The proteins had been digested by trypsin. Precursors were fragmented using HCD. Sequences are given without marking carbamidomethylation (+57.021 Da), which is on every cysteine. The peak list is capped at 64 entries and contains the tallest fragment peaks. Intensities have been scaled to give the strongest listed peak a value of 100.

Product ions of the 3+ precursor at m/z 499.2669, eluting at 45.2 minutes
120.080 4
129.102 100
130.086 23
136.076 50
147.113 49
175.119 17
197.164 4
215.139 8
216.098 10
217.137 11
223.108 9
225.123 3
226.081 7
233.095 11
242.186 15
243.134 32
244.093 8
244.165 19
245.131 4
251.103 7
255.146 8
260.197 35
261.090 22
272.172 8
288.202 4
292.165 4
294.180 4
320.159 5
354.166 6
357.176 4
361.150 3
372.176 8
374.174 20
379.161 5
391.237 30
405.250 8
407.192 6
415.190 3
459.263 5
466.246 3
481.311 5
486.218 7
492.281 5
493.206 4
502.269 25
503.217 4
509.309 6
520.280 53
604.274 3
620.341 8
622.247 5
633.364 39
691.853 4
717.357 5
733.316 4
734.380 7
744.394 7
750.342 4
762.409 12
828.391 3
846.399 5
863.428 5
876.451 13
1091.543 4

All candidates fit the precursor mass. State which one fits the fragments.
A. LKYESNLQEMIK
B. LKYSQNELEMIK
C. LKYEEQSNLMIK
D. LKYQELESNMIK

Selected: B, LKYSQNELEMIK.

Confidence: very strong, 99%
Ions assigned: y1-H2O (129.102), y1-NH3 (130.086), Y immonium (136.076), y1 (147.113), int(EL-CO) (215.139), int(SQ) (216.098), int(MI-CO) (217.137), int(YS-CO) (223.108), int(EL-H2O) (225.123), int(NE-H2O) (226.081), int(EM-CO) (233.095), b2 (242.186), int(EL) (243.134), int(NE) (244.093), int(MI) (245.131), int(YS) (251.103), y2 (260.197), int(EM) (261.090), int(KY) (292.165), int(ELE-H2O) (354.166), int(NEL) (357.176), int(YSQ-H2O) (361.150), int(ELE) (372.176), int(LEM) (374.174), int(YSQ) (379.161), y3 (391.237), b3 (405.250), int(NELE) (486.218), b4 (492.281), int(YSQN) (493.206), y4-H2O (502.269), int(ELEM) (503.217), y4 (520.280), b5 (620.341), y5 (633.364), y11 2+ (691.853), b6-NH3 (717.357), b6 (734.380), y6-H2O (744.394), y6 (762.409), b7-NH3 (846.399), b7 (863.428), y7 (876.451), y9 (1091.543)